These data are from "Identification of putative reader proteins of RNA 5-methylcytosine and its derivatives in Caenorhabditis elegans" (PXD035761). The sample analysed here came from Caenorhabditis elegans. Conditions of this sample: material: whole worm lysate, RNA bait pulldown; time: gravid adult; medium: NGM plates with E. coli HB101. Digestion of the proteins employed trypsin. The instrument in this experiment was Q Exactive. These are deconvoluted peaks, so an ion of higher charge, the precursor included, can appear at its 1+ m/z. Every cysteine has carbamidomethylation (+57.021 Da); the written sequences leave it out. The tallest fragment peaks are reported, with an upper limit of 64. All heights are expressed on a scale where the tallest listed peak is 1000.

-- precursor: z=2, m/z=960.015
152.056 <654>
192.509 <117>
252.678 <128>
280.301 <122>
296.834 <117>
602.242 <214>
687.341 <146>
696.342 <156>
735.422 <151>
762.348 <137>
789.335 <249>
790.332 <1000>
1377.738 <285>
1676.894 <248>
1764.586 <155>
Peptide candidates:
#1 ELAEVSDDVIIVTSSLTK (toss-up)
What each peak is:
152.056 <654> (?)
192.509 <117> (?)
252.678 <128> (?)
280.301 <122> (?)
296.834 <117> (?)
602.242 <214> (?)
687.341 <146> (?)
696.342 <156> (?)
735.422 <151> (y_7)
762.348 <137> (?)
789.335 <249> (?)
790.332 <1000> (?)
1377.738 <285> (y_13)
1676.894 <248> (y_16)
1764.586 <155> (?)